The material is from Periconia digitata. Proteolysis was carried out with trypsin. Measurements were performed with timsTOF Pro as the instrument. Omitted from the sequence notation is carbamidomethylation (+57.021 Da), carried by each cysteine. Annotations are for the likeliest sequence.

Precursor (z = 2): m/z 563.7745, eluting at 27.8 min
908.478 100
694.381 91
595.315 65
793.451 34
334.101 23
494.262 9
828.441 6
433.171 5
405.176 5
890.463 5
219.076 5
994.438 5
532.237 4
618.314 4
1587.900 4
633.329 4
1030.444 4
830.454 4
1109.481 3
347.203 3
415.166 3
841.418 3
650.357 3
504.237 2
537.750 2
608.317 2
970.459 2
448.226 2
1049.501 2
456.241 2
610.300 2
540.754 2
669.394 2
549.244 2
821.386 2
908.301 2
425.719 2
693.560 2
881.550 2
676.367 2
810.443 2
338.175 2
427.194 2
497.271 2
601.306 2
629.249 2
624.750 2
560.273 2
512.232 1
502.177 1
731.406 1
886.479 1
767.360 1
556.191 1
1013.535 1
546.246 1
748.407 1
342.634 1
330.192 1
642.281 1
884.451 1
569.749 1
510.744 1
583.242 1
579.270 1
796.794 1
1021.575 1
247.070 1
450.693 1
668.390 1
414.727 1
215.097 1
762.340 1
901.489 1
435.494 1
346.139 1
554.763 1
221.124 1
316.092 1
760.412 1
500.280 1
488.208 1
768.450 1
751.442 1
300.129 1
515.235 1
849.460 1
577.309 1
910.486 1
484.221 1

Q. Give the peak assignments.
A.
  347.20 y3+ +ATR
  494.26 y4+ +F
  595.32 y5+ +T
  694.38 y6+ +V
  793.45 y7+ +V
  908.48 y8+ +D
  219.08 b2+ +SM
  334.10 b3+ +D
  433.17 b4+ +V
  532.24 b5+ +V
  577.31 y5-H2O+
  676.37 y6-H2O+
  890.46 y8-H2O+
  316.09 b3-H2O+
  415.17 b4-H2O+
  762.34 b7-H2O+
  405.18 a4+
  554.76 precursor-H2O++
  247.07 int(MD)
  346.14 int(MDV)

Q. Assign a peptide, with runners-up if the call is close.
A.
1) SMDVVTFATR (confidence 99%)

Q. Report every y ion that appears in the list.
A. y3, y4, y5, y6, y7 and y8.

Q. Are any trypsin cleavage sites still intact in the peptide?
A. No missed cleavages.

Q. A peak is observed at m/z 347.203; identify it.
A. The signal at m/z 347.203 corresponds to y3+, namely the last 3 residues (ATR), charge 1+.

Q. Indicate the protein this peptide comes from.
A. Purine nucleoside phosphorylase (PDIGIT_LOCUS6299, A0A9W4XQ28), residues 105 to 114.